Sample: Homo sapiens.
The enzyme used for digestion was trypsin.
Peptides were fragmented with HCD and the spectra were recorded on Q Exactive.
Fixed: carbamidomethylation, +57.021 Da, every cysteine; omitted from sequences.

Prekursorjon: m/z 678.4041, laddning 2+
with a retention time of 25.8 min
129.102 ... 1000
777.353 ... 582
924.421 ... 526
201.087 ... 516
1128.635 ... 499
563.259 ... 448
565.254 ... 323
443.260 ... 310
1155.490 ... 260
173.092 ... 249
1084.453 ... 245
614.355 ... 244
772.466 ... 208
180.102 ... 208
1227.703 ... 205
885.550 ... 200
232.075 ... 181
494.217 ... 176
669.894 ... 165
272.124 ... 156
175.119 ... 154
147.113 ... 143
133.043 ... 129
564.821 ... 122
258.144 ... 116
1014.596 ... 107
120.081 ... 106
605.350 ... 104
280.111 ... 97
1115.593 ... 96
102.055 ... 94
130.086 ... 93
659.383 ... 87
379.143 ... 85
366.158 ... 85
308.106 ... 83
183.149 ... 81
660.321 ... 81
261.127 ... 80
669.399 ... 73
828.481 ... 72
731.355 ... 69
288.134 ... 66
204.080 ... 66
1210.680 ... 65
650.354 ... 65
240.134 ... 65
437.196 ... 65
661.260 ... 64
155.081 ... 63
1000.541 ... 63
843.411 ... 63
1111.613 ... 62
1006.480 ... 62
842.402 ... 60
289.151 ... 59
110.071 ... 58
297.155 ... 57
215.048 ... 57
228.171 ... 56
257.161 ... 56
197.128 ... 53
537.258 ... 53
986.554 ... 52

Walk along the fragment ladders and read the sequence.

A neutral mass of 1354.794 Da follows from the precursor at m/z 678.4041 with charge 2+.

Series: y; read from: C-terminus; start: water plus a proton (19.018):
y1 147.113: +128.095 = K
y ion 659.383: +512.270 = unidentified residues
y ion 772.466: +113.083 = L/I
y ion 885.550: +113.084 = L/I
y ion 1014.596: +129.046 = E
y ion 1128.635: +114.039 = N
y ion 1227.703: +99.068 = V
Beyond the last y ion, up to the whole peptide (MH+): 128.10 = K

Putting the steps together: KVNELL{512.270}K. This is not a full sequence. Mass does not tell L from I, so L stands for either.

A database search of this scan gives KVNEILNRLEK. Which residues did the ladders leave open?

- NRLE: calculated 512.271, observed 512.270
Total: 1354.793 Da calculated, 1354.794 Da from the precursor.

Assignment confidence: 0.99
Annotated peaks: 102.055 imm. E | 129.102 y1-H2O | 130.086 y1-NH3 | 147.113 y1 | 228.171 b2 | 258.144 y2-H2O | 564.821 y9 2+ | 605.350 b10 2+ | 614.355 y10 2+ | 659.383 y5 | 669.399 prec-H2O 2+ | 669.894 prec-NH3 2+ | 772.466 y6 | 885.550 y7 | 1014.596 y8 | 1111.613 y9-NH3 | 1128.635 y9 | 1210.680 y10-NH3 | 1227.703 y10